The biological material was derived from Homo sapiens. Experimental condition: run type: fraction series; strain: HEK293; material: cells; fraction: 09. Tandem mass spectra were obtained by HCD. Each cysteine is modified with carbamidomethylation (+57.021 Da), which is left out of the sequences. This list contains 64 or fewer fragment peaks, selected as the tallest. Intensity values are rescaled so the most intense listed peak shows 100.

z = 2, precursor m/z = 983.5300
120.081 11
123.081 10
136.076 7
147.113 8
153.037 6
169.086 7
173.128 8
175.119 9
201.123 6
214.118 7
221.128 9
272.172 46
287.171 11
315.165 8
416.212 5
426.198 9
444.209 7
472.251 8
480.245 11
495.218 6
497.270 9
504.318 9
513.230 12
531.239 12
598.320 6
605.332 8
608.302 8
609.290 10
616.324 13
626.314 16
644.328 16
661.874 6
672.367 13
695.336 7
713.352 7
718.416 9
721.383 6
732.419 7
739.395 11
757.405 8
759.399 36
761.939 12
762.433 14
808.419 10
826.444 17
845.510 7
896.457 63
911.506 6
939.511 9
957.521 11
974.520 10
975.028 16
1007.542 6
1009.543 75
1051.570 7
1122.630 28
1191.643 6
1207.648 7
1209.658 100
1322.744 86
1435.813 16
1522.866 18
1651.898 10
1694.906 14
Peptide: GSGLESIISIIHSSLAEPR, 0.99
Elemental formula: C85H144N24O29; Matched intensity: 78%; Source protein: Fatty acid synthase (FASN, P49327); Organism: Homo sapiens; Order taken from the database: G1-S2, G3-L4, S14-L15, A16-E17
Fragment ions: 173.128 int. SI-28, 175.119 y(1), 201.123 int. SI, 272.172 y(2), 287.171 a(4), 315.165 b(4), 416.212 a(5), 426.198 b(5)-18, 444.209 b(5), 472.251 y(4), 513.230 b(6)-18, 531.239 b(6), 605.332 y(11)^2, 626.314 b(7)-18, 644.328 b(7), 661.874 y(12)^2, 672.367 y(6), 718.416 y(13)^2, 739.395 b(8)-18, 757.405 b(8), 759.399 y(7), 761.939 y(14)^2, 826.444 y(15)^2, 896.457 y(8), 911.506 y(17)^2, 939.511 b(10)-18, 957.521 b(10), 974.520 precursor-18^2, 975.028 precursor-17^2, 1009.543 y(9), 1122.630 y(10), 1191.643 y(11)-18, 1209.658 y(11), 1322.744 y(12), 1435.813 y(13), 1522.866 y(14), 1651.898 y(15), 1694.906 b(17)